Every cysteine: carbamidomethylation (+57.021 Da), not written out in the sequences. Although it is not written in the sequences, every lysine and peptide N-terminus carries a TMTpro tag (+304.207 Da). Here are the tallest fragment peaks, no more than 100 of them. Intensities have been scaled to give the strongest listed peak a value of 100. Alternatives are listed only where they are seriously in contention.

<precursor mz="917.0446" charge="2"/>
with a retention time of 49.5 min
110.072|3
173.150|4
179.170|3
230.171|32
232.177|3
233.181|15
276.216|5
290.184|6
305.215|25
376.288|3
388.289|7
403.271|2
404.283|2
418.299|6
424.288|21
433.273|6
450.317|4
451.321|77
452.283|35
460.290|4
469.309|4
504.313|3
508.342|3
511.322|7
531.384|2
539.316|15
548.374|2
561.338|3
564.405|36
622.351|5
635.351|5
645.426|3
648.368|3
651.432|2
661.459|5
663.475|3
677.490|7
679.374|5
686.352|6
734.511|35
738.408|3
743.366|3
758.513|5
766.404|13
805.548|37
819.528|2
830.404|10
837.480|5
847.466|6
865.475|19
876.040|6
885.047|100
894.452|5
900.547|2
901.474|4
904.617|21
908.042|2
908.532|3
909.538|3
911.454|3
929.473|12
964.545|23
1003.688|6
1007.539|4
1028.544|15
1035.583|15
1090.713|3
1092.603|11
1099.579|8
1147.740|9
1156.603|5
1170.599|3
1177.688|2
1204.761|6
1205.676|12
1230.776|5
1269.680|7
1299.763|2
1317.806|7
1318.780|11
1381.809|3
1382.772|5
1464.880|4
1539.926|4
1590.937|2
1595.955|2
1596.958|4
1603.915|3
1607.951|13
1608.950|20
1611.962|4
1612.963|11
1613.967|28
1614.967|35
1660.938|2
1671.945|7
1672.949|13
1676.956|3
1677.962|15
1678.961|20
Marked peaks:
y1+	451.321
y2+	564.405
y3+	677.490
y4+	734.511
y5+	805.548
y6+	904.617
y7+	1003.688
y8+	1090.713
y9+	1147.740
y11+	1381.809
b1+	452.283
b2+	539.316
b3+	686.352
b4+	743.366
b5+	830.404
b6+	929.473
b7+	1028.544
b8+	1099.579
b9+	1156.603
b10+	1269.680
b11+	1382.772
y10-CH4SO+	1230.776
y11-CH4SO+	1317.806
b3-CH4SO+	622.351
b4-CH4SO+	679.374
b5-CH4SO+	766.404
b6-CH4SO+	865.475
b7-CH4SO+	964.545
b8-CH4SO+	1035.583
b9-CH4SO+	1092.603
b11-CH4SO+	1318.780
a1+	424.288
a2+	511.322
a6+	901.474
p-CH4SO++	885.047
p-H2O++	908.042
p-NH3++	908.532
intact tag	305.215
Sequence: FSM(ox)GSVVAGLLK
Match probability: 99%
Precursor mass error: +1.1 ppm; Protein's organism: Homo sapiens; Neutral mass: 1832.075 Da; Order taken from the database: none

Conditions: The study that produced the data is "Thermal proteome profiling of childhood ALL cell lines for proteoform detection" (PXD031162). The sample was prepared from Homo sapiens. Peptides were generated by digestion with trypsin. Spectra from Q Exactive HF, fragmentation method HCD.